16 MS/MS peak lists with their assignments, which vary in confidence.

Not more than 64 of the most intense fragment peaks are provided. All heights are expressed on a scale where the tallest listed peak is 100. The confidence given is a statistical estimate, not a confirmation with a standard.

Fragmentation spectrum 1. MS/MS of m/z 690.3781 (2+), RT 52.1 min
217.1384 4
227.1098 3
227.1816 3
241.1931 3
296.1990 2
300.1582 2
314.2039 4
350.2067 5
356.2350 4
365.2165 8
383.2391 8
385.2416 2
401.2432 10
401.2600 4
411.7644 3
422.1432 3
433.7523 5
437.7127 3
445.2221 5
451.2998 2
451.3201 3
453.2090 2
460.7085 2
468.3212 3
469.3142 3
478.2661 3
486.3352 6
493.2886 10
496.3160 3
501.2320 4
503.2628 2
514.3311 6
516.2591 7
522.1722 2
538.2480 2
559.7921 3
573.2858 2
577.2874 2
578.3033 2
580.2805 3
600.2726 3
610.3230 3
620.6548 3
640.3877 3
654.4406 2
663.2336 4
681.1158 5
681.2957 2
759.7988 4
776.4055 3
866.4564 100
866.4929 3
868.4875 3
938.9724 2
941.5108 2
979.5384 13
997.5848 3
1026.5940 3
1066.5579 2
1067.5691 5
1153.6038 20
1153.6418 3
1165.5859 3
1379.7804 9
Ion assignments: no ion series assigned
Leading candidate: no peptide assigned

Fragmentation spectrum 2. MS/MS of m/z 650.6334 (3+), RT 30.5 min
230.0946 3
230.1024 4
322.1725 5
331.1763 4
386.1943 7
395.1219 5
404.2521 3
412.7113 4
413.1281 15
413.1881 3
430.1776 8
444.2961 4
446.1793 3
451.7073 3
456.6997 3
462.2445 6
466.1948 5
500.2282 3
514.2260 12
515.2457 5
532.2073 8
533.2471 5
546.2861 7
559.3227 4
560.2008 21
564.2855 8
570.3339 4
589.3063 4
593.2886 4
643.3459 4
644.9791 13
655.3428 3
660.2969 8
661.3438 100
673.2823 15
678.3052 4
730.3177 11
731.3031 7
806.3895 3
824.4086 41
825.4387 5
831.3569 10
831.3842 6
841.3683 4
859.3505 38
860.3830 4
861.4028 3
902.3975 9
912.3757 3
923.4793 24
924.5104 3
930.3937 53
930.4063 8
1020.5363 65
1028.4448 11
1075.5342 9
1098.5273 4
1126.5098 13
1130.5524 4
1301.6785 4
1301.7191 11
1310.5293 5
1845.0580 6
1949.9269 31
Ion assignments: no ion series assigned
Leading candidate: no confident match

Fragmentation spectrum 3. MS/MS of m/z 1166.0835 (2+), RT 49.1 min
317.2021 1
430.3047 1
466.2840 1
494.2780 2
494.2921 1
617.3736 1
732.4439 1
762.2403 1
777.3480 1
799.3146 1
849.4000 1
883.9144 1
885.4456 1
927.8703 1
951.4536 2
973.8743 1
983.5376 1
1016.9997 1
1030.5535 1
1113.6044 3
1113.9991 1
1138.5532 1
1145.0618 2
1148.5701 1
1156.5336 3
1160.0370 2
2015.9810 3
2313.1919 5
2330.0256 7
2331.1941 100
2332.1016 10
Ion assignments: no ion series assigned
Leading candidate: no reliable match

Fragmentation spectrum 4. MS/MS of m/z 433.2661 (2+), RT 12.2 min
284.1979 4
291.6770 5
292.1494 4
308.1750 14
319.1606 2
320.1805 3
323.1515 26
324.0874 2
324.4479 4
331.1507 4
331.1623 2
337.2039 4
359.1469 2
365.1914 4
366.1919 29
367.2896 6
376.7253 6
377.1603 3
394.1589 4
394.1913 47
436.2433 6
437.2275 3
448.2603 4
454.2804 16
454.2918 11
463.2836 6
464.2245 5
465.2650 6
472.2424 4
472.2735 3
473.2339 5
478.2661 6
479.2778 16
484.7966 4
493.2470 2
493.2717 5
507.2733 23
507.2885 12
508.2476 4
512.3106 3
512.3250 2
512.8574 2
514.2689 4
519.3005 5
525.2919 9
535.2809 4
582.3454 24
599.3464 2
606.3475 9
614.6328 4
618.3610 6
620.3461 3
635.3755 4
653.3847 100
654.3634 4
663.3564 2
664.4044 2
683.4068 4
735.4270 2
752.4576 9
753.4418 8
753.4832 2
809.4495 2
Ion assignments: no ion series assigned
Leading candidate: no peptide assigned

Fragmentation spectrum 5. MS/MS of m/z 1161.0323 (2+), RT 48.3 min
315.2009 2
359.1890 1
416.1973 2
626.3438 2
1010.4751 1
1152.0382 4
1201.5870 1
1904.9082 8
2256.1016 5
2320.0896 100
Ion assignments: no ion series assigned
Leading candidate: none found

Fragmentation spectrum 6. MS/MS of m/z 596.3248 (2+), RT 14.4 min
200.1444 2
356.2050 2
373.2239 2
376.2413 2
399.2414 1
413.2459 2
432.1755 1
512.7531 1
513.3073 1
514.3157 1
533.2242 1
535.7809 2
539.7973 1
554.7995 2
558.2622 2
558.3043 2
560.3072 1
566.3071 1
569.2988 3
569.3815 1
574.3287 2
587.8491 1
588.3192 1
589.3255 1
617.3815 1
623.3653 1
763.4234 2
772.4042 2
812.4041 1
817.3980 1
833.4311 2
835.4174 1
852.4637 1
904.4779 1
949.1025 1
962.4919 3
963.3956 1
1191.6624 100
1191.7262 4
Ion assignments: y3 373.22, b4 413.25, y7-17 833.43
Leading candidate: IVEAYSRPTR
Probability correct: 45%
Runners-up: something else, probability 55%

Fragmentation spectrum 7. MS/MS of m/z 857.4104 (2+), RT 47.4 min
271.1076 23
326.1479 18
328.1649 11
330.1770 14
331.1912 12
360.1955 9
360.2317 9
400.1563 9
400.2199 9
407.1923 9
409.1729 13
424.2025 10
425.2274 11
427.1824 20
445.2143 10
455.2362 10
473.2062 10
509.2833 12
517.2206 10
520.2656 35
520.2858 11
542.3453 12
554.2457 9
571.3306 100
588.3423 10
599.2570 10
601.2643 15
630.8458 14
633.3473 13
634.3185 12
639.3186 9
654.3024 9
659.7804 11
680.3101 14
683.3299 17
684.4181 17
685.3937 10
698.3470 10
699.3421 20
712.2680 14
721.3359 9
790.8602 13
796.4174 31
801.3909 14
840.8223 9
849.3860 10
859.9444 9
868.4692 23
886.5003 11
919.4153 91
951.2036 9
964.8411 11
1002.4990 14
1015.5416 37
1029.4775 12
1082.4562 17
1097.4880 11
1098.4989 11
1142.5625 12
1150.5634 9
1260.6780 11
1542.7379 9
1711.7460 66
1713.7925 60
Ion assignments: no ion series assigned
Leading candidate: unknown

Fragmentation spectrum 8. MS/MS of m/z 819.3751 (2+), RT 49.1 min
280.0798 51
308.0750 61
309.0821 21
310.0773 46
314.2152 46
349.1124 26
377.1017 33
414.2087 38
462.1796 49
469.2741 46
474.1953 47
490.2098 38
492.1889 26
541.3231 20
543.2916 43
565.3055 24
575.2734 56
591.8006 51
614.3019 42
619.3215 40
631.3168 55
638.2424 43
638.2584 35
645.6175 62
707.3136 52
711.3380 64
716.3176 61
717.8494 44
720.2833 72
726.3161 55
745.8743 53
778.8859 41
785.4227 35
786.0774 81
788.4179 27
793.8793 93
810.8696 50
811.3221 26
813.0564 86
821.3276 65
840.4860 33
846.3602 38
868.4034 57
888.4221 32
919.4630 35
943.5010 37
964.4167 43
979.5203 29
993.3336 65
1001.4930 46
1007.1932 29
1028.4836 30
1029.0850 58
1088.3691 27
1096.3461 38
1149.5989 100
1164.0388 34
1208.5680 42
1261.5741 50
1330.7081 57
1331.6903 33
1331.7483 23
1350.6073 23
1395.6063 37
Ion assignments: no ion series assigned
Leading candidate: no reliable match

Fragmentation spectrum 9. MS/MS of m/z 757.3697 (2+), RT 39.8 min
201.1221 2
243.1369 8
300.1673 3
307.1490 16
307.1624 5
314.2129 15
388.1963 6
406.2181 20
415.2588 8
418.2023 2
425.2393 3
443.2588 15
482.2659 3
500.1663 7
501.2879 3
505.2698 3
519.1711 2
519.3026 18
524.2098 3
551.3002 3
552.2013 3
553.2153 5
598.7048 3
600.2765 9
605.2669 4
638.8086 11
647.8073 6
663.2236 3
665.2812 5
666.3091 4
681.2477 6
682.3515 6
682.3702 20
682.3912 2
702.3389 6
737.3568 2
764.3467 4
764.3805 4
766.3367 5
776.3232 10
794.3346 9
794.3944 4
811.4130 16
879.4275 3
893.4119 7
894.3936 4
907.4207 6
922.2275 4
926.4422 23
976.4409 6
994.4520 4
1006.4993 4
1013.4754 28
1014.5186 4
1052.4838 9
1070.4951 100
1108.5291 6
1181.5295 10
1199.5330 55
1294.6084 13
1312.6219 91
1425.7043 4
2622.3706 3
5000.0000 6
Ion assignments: b2 201.12, internal LE 243.14, y2 307.15, b3 314.21, y3 406.22, a4 415.26, b4-18 425.24, b4 443.26, b5-18 482.27, internal EYLV 505.27, y4 519.30, y10^2+ 600.28, y11-18^2+ 647.81, y5 682.37, b7 702.34, y6-17 794.39, y6 811.41, y7 926.44, b9-18 976.44, b9 994.45, y8 1013.48, y9-18 1052.48, y9 1070.50, y10-18 1181.53, y10 1199.53, y11-18 1294.61, y11 1312.62, y12 1425.70
Leading candidate: SILEGSDEYLVC(cam)K at M+1
Probability correct: 90%
Modifications: carbamidomethylation on C12
Share of listed intensity explained: 75%
Cleavages seen: 11 of 12
Residues the ladder does not order: C12-K13

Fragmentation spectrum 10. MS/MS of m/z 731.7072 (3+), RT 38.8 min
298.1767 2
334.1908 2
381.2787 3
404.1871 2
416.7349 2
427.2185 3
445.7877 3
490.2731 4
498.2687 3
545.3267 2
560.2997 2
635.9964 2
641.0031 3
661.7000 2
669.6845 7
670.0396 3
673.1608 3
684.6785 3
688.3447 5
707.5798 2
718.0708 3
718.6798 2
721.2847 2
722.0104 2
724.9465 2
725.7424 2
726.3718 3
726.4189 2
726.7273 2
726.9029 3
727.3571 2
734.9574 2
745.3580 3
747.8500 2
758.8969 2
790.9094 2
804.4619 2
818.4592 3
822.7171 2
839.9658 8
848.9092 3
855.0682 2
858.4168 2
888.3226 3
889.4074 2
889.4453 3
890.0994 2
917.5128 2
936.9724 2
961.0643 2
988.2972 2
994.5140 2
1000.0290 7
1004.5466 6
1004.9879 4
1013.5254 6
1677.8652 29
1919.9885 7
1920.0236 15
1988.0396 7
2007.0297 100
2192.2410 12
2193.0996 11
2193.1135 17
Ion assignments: no ion series assigned
Leading candidate: no reliable match

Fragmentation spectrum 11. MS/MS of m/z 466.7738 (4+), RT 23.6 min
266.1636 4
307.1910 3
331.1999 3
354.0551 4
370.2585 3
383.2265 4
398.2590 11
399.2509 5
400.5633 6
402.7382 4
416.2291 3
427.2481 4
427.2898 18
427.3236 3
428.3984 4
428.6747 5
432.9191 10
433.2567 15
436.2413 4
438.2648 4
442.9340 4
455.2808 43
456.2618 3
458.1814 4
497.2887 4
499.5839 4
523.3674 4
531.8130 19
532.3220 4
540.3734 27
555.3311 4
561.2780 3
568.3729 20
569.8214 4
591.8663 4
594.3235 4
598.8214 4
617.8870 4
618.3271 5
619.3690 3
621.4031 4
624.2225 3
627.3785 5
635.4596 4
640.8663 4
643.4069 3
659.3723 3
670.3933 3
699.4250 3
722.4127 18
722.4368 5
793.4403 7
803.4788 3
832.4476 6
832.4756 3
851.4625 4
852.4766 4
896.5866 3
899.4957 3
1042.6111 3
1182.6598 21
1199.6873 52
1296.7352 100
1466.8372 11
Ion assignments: a3 370.26, b3 398.26, y9^3+ 400.56, y10^3+ 432.92, y10^3+ isotope 433.26, b4 455.28, y8^2+ 531.81, a5 540.37, b5 568.37, y6 793.44, y9-17 1182.66, y9 1199.69, y10 1296.74, y12 1466.84
Leading candidate: RIQGIPHLRPTEYKR
Probability correct: 90%
Modifications: none
Share of listed intensity explained: 61%
Cleavages seen: 6 of 14
From protein: Large ribosomal subunit protein eL34y (RPL34B, Q9FE65)
Residues the ladder does not order: R1-Q3, L8-R9, P10-R15

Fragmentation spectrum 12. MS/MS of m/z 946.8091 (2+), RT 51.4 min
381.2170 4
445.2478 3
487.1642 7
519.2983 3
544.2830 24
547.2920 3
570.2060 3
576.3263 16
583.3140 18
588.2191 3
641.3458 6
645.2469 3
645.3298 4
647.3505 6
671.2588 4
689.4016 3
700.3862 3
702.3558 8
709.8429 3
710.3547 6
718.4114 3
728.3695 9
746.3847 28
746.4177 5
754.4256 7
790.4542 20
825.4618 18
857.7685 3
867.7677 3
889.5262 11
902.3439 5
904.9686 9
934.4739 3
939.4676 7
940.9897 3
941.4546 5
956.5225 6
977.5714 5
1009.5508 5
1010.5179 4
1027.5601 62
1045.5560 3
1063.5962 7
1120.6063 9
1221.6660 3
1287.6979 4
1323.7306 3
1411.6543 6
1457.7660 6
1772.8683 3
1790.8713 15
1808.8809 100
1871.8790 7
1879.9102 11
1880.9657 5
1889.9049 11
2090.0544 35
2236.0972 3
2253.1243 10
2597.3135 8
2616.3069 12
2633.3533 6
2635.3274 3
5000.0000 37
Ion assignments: no ion series assigned
Leading candidate: none found

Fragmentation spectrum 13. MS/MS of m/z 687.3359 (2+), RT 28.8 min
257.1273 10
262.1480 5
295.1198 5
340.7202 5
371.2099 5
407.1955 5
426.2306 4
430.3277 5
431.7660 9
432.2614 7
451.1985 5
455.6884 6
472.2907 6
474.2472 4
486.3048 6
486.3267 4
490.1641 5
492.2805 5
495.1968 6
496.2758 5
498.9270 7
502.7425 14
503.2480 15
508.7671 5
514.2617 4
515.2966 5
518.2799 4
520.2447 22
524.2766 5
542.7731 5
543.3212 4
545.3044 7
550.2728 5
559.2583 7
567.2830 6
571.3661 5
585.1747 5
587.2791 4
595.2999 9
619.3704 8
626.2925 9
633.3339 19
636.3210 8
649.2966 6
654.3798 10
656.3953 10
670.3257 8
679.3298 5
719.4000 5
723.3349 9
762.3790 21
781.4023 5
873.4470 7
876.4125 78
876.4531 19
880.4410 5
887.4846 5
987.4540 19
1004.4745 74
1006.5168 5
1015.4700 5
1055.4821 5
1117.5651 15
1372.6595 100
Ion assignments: no ion series assigned
Leading candidate: unknown

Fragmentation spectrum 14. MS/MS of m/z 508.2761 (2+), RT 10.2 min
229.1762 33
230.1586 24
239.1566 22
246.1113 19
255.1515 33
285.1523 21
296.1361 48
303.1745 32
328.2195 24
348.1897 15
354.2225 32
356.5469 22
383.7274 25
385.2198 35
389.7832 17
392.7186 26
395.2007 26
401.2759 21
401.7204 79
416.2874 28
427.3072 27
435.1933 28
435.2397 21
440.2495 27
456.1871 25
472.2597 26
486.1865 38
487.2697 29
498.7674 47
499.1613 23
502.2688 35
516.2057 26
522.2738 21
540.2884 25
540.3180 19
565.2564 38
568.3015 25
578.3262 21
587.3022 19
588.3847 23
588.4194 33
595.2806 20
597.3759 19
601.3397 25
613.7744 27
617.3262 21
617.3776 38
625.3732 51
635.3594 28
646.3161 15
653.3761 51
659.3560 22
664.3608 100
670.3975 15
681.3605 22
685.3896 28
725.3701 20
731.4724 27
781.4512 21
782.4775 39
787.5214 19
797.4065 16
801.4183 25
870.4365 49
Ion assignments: b5-18 522.27, b5 540.29, b6-18 635.36, y6 664.36, y7 801.42
Leading candidate: TLHSTLESK
Probability correct: 30%
Runners-up: something else, probability 70%

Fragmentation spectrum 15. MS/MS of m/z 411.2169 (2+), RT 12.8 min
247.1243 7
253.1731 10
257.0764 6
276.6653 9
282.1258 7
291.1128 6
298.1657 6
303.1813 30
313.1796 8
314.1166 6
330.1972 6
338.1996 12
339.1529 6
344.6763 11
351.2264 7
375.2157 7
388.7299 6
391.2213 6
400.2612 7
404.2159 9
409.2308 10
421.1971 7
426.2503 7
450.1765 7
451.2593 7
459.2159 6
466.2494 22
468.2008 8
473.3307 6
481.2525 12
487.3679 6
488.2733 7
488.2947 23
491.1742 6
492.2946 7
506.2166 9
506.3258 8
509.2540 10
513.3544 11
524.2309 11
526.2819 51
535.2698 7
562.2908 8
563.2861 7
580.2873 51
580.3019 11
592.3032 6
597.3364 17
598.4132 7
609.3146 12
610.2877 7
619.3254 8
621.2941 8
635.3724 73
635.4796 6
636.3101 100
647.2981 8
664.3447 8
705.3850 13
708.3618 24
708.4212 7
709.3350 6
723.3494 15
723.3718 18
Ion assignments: no ion series assigned
Leading candidate: unknown

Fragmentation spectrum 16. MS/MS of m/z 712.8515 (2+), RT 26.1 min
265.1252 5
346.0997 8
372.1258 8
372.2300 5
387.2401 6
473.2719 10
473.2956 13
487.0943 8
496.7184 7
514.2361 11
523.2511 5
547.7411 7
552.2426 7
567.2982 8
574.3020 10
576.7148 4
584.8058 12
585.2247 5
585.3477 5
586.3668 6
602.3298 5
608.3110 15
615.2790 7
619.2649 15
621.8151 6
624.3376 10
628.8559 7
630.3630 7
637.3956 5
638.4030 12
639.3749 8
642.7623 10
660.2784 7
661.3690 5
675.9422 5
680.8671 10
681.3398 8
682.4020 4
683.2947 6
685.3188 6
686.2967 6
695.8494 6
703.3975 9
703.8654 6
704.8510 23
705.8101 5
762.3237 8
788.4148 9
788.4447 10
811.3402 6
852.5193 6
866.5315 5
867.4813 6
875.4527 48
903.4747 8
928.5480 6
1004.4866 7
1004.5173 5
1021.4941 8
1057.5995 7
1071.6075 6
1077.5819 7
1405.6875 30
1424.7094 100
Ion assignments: y5 602.33, b5-18 619.26, y6 788.41, y7 875.45, y8 1004.49
Leading candidate: EYKESWEGLQR
Probability correct: 45%
Runners-up: something else, probability 55%

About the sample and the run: The specimen is from Arabidopsis thaliana. Seedling proteins extracted in sucrose/Tris buffer, anti-GFP magnetic bead immunoprecipitation, DTT reduction, iodoacetamide alkylation, trypsin digestion; Easy-nLC 1200 coupled to timsTOF Pro LC-MS/MS. Sample conditions: material: seedlings; time: 10 days; extract: anti-GFP immunoprecipitation. Protease for the digest: trypsin. Fragmentation was carried out by CID, with timsTOF Pro as the instrument.